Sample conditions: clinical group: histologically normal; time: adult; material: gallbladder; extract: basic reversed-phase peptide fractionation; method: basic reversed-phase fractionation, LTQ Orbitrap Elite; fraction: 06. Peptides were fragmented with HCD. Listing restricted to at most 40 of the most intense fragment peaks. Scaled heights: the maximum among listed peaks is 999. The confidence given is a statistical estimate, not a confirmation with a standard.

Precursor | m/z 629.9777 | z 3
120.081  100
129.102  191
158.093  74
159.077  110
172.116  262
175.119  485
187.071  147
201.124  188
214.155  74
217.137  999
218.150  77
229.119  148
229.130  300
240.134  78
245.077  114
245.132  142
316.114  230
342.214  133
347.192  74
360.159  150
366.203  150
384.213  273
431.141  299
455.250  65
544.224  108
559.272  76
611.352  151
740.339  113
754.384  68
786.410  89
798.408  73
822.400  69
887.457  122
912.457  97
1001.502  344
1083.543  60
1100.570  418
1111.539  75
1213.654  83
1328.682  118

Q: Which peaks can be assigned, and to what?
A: y2 = 218.150, y3 = 347.192, y5 = 559.272, y7 = 786.410, y8 = 887.457, y9 = 1001.502, y10 = 1100.570, y11 = 1213.654, y12 = 1328.682, y15++ = 822.400, b2 = 245.132, b3 = 360.159, y2-NH3 = 201.124, y10-NH3 = 1083.543, a2 = 217.137, int. DA-CO = 159.077, int. DA = 187.071, int. LD = 229.119, int. ED = 245.077, int. DAE = 316.114, int. DAED = 431.141

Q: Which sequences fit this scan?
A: MLDAEDIVNTARPDEKA
How sure: 99%

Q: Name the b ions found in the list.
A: b2 and b3.

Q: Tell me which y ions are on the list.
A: y2, y3, y5, y7, y8, y9, y10, y11, y12 and y15.

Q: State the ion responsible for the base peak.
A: Ion: a2. m/z: 217.137. Corresponds to the first 2 residues (ML), charge 1+, minus CO.